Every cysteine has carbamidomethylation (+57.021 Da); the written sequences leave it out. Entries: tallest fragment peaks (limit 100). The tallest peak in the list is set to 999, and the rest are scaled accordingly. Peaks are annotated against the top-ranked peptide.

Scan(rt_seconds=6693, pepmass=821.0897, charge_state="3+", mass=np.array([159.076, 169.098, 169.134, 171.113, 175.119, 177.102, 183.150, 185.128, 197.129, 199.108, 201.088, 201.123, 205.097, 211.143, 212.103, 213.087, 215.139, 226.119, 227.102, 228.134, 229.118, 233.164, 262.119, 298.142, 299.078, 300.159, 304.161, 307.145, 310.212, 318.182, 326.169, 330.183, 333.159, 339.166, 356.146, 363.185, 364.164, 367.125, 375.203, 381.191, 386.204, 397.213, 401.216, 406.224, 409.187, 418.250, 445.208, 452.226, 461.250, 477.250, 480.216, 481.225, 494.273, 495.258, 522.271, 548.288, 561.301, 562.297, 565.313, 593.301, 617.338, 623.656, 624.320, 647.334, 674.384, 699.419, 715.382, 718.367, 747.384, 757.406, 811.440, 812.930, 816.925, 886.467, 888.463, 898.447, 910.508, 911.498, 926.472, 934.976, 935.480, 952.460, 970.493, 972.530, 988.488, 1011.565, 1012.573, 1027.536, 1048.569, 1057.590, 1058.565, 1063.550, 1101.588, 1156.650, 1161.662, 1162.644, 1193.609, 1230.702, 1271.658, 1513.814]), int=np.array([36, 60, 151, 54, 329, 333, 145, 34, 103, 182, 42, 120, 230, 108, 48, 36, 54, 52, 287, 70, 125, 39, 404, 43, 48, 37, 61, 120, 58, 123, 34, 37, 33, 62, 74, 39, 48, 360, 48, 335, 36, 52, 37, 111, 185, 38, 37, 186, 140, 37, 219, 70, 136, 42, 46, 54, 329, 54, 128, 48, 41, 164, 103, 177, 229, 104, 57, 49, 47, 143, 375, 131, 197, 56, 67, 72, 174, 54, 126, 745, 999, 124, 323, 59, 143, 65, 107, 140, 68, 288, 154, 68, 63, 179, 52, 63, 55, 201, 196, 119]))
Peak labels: 175.119 y_1 | 304.161 y_2 | 561.301 y_5 | 674.384 y_6 | 811.440 y_7 | 406.224 y_7++ | 910.508 y_8 | 1057.590 y_9 | 1156.650 y_10 | 1271.658 y_11 | 1513.814 y_14 | 757.406 y_14++ | 934.976 y_17++ | 970.493 y_18++ | 205.097 b_2 | 262.119 b_3 | 409.187 b_4 | 522.271 b_5 | 593.301 b_6 | 386.204 y_3-NH3 | 397.213 y_7-H2O++ | 812.930 y_15-H2O++ | 926.472 y_17-NH3++ | 1193.609 y_22-H2O++ | 177.102 a_2 | 381.191 a_4 | 494.273 a_5 | 565.313 a_6 | 159.076 int(SA) | 169.098 int(AP) | 171.113 int(AV) | 185.128 int(IA) | 199.108 int(PE-CO) | 201.123 int(IS) | 227.102 int(PE) | 229.118 int(VE) | 298.142 int(APE) | 318.182 int(GFI) | 356.146 int(PEE) | 935.480 y_17++ M+1
Candidate: GFGFIAPEEGGKDVFVHISAVER
Certainty: 99%
Modified residues: none | Elemental formula: C113H169N29O33 | Precursor error: +1.4 ppm | Matched intensity: 61% | Bond coverage: 15 of 22 | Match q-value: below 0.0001

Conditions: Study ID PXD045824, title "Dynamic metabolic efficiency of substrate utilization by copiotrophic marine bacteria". The study's record names Alteromonas macleodii and Ruegeria pomeroyi DSS-3. Conditions of this sample: strain: DSS-3; material: cells; medium: acetate. Proteolysis was carried out with trypsin. Instrument: Orbitrap Fusion.